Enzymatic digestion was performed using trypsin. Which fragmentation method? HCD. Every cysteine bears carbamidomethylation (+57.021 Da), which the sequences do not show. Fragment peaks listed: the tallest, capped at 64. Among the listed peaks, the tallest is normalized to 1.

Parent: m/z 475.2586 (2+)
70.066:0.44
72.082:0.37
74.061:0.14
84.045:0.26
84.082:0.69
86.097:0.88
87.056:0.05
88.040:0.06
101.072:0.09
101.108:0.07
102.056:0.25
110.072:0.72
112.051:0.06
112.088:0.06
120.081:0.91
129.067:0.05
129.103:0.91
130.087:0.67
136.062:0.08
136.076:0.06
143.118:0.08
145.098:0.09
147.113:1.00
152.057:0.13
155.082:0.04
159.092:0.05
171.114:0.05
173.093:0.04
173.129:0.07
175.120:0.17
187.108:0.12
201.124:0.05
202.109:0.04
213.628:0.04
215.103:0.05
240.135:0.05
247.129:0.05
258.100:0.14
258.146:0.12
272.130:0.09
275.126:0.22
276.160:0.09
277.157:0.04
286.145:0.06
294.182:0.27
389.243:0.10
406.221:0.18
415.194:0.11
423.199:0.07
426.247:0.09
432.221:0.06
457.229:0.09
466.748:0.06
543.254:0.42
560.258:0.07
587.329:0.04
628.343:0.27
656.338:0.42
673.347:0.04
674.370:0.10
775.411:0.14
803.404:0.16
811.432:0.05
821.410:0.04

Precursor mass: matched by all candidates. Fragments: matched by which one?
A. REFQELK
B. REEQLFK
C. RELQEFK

Chosen: B (REEQLFK). b and y ions with a match: 4 for A, 7 for B and 5 for C.

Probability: 95%
Fragment annotation: 147.11: y1 | 294.18: y2 | 415.19: b3 | 543.25: b4 | 272.13: b4++ | 656.34: b5 | 803.40: b6 | 129.10: y1-H2O | 130.09: y1-NH3 | 277.16: y2-NH3 | 628.34: a5 | 775.41: a6 | 466.75: p-NH3++ | 84.05: immonium E-H2O | 84.08: immonium K-NH3 | 86.10: immonium L/I | 101.07: immonium Q | 101.11: immonium K | 102.06: immonium E | 112.09: immonium R-NH3 | 120.08: immonium F